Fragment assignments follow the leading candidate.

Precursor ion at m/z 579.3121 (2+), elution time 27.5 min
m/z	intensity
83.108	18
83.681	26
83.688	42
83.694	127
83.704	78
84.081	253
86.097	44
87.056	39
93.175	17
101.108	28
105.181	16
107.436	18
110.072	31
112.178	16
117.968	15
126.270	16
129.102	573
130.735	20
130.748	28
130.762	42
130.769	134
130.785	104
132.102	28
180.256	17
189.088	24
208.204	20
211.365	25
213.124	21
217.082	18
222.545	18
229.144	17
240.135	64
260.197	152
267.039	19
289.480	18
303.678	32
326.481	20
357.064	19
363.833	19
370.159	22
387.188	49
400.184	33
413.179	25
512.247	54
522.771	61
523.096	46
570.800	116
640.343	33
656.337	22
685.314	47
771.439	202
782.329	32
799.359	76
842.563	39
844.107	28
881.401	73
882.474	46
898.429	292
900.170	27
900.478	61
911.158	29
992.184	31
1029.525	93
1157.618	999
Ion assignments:
m/z 132.102: y1 +L
m/z 260.197: y2 +K
m/z 771.439: y7
m/z 900.478: y8 +E
m/z 1029.525: y9 +E
m/z 387.188: b3 +KEE
m/z 685.314: b6 +PSN
m/z 799.359: b7 +N
m/z 400.184: b7^2
m/z 898.429: b8 +V
m/z 882.474: y8-18
m/z 240.135: b2-18
m/z 370.159: b3-17
m/z 782.329: b7-17
m/z 881.401: b8-17
m/z 101.108: a1
m/z 570.800: precursor-17^2
m/z 1157.618: precursor
m/z 413.179: internal PSNN
m/z 512.247: internal PSNNV
m/z 640.343: internal PSNNVK
m/z 84.081: imm. K-17
m/z 86.097: imm. L/I
m/z 87.056: imm. N
Peptide call: KEEPSNNVKL
Reliability: almost certain, 99%
Modified residues: none
Calculated mass: 1156.6088 Da
Error: +0.7 ppm
Explained intensity: 60%
Bond coverage: 7 of 9
Precursor neutral mass: 1156.610 Da
Order not fixed by the main ion series: P4-N6

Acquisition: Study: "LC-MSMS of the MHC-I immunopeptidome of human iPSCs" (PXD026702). The material is from Homo sapiens. Recorded for this sample: strain: hiPSC22; material: cells; treatment: interferon gamma; dose: 40 ng/mL; time: 72 hours; extract: MHC class I immunoprecipitation (W6/32). Enzyme: none (no digestion step). MS/MS acquired on Q Exactive HF.